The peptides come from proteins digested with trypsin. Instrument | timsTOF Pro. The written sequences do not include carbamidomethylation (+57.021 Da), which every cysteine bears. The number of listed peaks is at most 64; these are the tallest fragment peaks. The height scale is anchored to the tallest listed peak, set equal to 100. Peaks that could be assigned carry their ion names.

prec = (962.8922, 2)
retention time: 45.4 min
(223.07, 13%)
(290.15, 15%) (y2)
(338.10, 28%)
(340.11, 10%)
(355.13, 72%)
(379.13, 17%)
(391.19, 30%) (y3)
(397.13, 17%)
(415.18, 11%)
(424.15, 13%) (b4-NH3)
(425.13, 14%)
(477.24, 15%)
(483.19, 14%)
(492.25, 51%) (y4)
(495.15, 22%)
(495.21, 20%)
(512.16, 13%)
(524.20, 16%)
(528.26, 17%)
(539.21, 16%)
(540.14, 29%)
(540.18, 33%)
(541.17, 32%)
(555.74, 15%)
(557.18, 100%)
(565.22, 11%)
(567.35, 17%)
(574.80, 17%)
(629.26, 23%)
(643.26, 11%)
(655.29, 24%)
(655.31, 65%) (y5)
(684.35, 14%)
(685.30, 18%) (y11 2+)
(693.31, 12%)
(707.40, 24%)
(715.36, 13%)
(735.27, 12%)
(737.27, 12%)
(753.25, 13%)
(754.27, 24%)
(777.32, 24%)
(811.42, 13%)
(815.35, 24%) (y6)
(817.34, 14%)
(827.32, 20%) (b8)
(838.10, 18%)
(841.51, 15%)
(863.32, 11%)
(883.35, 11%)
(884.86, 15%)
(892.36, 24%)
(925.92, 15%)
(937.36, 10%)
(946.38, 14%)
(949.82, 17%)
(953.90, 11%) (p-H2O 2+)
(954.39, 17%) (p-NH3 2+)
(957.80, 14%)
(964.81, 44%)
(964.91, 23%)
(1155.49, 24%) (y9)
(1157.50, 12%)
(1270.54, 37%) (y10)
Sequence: NPDNDVN[+0.9840]GPWCYTTDR
ID confidence: 80%
Could also be: N[+0.9840]PDNDVNGPWCYTTDR [15%]